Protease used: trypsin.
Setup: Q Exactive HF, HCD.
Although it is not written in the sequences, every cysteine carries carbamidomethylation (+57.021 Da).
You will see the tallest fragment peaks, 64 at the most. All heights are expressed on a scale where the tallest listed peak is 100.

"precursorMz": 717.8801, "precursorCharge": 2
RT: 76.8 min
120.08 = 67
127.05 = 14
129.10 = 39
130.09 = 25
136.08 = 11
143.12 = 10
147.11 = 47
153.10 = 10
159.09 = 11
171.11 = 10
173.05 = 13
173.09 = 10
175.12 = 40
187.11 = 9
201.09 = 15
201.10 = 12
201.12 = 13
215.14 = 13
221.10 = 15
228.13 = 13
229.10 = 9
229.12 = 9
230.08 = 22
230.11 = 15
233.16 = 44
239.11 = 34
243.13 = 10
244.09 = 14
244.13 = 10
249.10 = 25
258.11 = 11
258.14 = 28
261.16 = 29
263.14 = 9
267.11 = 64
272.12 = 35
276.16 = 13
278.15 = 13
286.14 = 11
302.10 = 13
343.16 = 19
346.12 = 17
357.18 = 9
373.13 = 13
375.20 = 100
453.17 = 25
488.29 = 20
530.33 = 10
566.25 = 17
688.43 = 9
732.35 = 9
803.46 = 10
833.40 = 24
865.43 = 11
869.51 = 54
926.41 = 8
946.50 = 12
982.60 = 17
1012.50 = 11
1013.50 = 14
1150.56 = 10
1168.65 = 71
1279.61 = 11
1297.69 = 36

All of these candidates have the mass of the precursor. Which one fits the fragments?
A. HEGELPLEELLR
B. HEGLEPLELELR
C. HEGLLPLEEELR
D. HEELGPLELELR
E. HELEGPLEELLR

A fits best.

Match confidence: 99%
Peaks accounted for:
| m/z | ion |
|---|---|
| 175.12 | y1 |
| 530.33 | y4 |
| 869.51 | y7 |
| 982.60 | y8 |
| 1168.65 | y10 |
| 1297.69 | y11 |
| 267.11 | b2 |
| 453.17 | b4 |
| 566.25 | b5 |
| 249.10 | b2-18 |
| 239.11 | a2 |